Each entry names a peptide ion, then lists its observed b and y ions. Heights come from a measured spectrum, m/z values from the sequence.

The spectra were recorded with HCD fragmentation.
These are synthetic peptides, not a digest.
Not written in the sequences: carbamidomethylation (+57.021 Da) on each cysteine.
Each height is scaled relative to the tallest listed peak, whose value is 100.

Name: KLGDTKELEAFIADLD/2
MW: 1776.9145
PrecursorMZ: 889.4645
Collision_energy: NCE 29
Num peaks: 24
242.186 4 b2+
247.129 15 y2+
362.156 3 y3+
414.235 9 b4+
433.193 6 y4+
507.777 2 b9++
515.282 3 b5+
543.295 9 b10++
546.277 5 y5+
616.830 40 b11++
643.377 6 b6+
673.372 29 b12++
693.345 4 y6+
708.890 14 b13++
764.383 1 y7+
766.404 100 b14++
772.420 5 b7+
822.946 12 b15++
885.504 8 b8+
1014.547 11 b9+
1085.584 13 b10+
1232.652 14 b11+
1345.736 8 b12+
1416.773 2 b13+

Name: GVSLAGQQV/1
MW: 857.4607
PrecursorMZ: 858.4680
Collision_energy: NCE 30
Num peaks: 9
157.097 15 b2+
244.129 43 b3+
246.145 100 y2+
357.213 23 b4+
374.203 22 y3+
428.250 56 b5+
431.225 26 y4+
613.330 27 b7+
741.389 23 b8+

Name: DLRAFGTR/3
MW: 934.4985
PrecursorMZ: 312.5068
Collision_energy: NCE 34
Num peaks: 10
175.119 100 y1+
193.113 5 b3++
276.167 14 y2+
333.188 82 y3+
354.201 38 y6++
385.219 33 b3+
410.743 18 y7++
456.257 9 b4+
480.257 14 y4+
551.294 13 y5+

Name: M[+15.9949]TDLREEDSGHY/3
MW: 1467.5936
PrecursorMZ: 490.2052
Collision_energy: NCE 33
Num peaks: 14
182.081 22 y1+
249.090 7 b2+
319.140 32 y2+
376.162 10 y3+
463.194 37 y4+
496.707 18 y8++
553.249 94 y9++
575.738 5 b10++
578.221 17 y5+
610.763 100 y10++
661.286 21 y11++
707.263 6 y6+
836.306 5 y7+
1150.468 4 b10+

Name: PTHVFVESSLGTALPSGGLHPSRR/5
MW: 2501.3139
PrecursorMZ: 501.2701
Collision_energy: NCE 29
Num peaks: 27
175.119 4 y1+
258.156 1 y4++
336.167 2 b3+
341.190 2 b6++
355.197 22 y10+++
392.891 1 y11+++
405.711 2 b7++
435.235 3 b4+
440.249 6 y8++
483.765 14 y9++
492.743 3 b9++
515.305 2 y4+
532.291 100 y10++
549.285 2 b10++
577.796 3 b11++
582.303 4 b5+
588.833 6 y11++
624.352 6 y12++
628.320 3 b12++
674.876 2 y13++
681.372 4 b6+
703.387 4 y14++
759.929 1 y15++
803.445 6 y16++
810.414 3 b7+
984.479 3 b9+
1154.584 1 b11+

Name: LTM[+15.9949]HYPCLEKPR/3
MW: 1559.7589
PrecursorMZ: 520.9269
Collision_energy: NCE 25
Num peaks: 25
175.119 12 y1+
200.637 5 y3++
215.139 37 b2+
272.172 15 y2+
321.700 7 y5++
362.174 3 b3+
400.267 25 y3+
401.716 7 y6++
450.242 53 y7++
460.194 20 b7++
499.233 12 b4+
516.736 5 b8++
529.309 53 y4+
531.774 59 y8++
600.303 100 y9++
642.393 29 y5+
662.297 15 b5+
673.821 75 y10++
724.345 49 y11++
802.424 8 y6+
899.477 32 y7+
919.380 7 b7+
1032.464 5 b8+
1062.540 8 y8+
1161.507 3 b9+

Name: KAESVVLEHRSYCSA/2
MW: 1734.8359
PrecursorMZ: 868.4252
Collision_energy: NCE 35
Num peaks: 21
200.139 15 b2+
329.182 27 b3+
337.118 8 y3+
416.214 13 b4+
497.272 25 b9++
515.282 35 b5+
614.351 15 b6+
700.370 6 b12++
704.338 7 y12++
727.435 11 b7+
743.314 31 y6+
768.859 14 y13++
780.385 13 b13++
804.378 10 y14++
856.477 7 b8+
880.373 100 y7+
1009.416 60 y8+
1122.500 93 y9+
1221.568 85 y10+
1320.636 18 y11+
1407.669 22 y12+

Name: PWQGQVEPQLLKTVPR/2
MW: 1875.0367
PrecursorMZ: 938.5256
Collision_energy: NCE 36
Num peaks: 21
175.119 7 y1+
272.172 17 y2+
284.139 54 b2+
371.240 6 y3+
412.198 21 b3+
469.219 9 b4+
472.288 11 y4+
526.335 5 y9++
597.278 8 b5+
600.383 13 y5+
696.346 2 b6+
713.467 9 y6+
825.389 2 b7+
826.551 6 y7+
954.609 2 y8+
1051.662 100 y9+
1180.705 35 y10+
1279.773 27 y11+
1407.832 5 y12+
1464.853 25 y13+
1592.912 8 y14+

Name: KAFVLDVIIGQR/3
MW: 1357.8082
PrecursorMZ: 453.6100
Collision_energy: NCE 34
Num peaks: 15
175.119 16 y1+
237.145 6 y4++
293.687 2 y5++
303.178 4 y2+
347.208 3 b3+
360.199 76 y3+
446.276 12 b4+
473.283 100 y4+
559.360 8 b5+
586.367 25 y5+
674.387 34 b6+
685.436 3 y6+
773.456 28 b7+
800.462 3 y7+
886.540 6 b8+

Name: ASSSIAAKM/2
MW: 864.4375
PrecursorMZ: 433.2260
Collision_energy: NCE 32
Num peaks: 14
150.058 26 y1+
159.076 69 b2+
246.108 2 b3+
267.159 7 y5++
278.153 93 y2+
333.140 4 b4+
349.190 54 y3+
420.228 100 y4+
446.225 6 b5+
517.262 4 b6+
533.312 35 y5+
620.344 36 y6+
707.376 46 y7+
794.408 20 y8+